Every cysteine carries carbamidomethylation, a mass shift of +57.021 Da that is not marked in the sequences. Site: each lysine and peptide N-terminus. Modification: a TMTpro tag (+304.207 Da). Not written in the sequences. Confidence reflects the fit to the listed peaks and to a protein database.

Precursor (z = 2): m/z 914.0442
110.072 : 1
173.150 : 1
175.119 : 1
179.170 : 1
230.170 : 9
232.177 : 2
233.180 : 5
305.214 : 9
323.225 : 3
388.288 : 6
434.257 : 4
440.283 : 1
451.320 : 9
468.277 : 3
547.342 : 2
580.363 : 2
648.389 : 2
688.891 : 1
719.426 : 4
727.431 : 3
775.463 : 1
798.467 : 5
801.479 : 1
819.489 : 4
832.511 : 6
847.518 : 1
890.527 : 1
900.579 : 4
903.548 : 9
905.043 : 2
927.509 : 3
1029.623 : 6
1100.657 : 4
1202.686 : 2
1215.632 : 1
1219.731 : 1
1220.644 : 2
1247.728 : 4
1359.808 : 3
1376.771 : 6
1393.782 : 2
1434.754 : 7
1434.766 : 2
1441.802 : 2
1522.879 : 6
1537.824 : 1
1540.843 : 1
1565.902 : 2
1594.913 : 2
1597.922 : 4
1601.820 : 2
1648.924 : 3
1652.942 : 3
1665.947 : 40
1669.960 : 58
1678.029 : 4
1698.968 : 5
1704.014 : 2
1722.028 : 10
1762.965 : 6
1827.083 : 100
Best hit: YKEAFEK (90%)
Calculated monoisotopic mass: 1826.0760 Da
Explained intensity: 42%
Backbone bonds with an ion: 6 of 6
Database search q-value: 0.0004
Identified fragments:
110.072 : 1 <unassigned>
173.150 : 1 <unassigned>
175.119 : 1 <unassigned>
179.170 : 1 <unassigned>
230.170 : 9 <unassigned>
232.177 : 2 <unassigned>
233.180 : 5 <unassigned>
305.214 : 9 <intact tag>
323.225 : 3 <unassigned>
388.288 : 6 <unassigned>
434.257 : 4 <unassigned>
440.283 : 1 <a1>
451.320 : 9 <y1>
468.277 : 3 <b1>
547.342 : 2 <unassigned>
580.363 : 2 <y2>
648.389 : 2 <unassigned>
688.891 : 1 <b6 2+>
719.426 : 4 <unassigned>
727.431 : 3 <y3>
775.463 : 1 <unassigned>
798.467 : 5 <y4>
801.479 : 1 <unassigned>
819.489 : 4 <unassigned>
832.511 : 6 <unassigned>
847.518 : 1 <unassigned>
890.527 : 1 <unassigned>
900.579 : 4 <b2>
903.548 : 9 <unassigned>
905.043 : 2 <precursor-H2O 2+>
927.509 : 3 <y5>
1029.623 : 6 <b3>
1100.657 : 4 <b4>
1202.686 : 2 <unassigned>
1215.632 : 1 <unassigned>
1219.731 : 1 <a5>
1220.644 : 2 <unassigned>
1247.728 : 4 <b5>
1359.808 : 3 <y6>
1376.771 : 6 <b6>
1393.782 : 2 <unassigned>
1434.754 : 7 <unassigned>
1434.766 : 2 <unassigned>
1441.802 : 2 <unassigned>
1522.879 : 6 <unassigned>
1537.824 : 1 <unassigned>
1540.843 : 1 <unassigned>
1565.902 : 2 <unassigned>
1594.913 : 2 <unassigned>
1597.922 : 4 <unassigned>
1601.820 : 2 <unassigned>
1648.924 : 3 <unassigned>
1652.942 : 3 <unassigned>
1665.947 : 40 <unassigned>
1669.960 : 58 <unassigned>
1678.029 : 4 <unassigned>
1698.968 : 5 <unassigned>
1704.014 : 2 <unassigned>
1722.028 : 10 <unassigned>
1762.965 : 6 <unassigned>
1827.083 : 100 <precursor>

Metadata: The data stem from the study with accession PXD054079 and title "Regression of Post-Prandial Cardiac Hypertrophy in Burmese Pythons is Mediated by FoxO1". Taxon: Python bivittatus. Recorded for this sample: material: heart ventricle tissue; mixed: pooled feeding timepoints (TMT multiplex). The peptides result from digestion with trypsin. Note that the instrument was Q Exactive HF-X. Charge deconvolution was applied to those fragments whose charge was readable.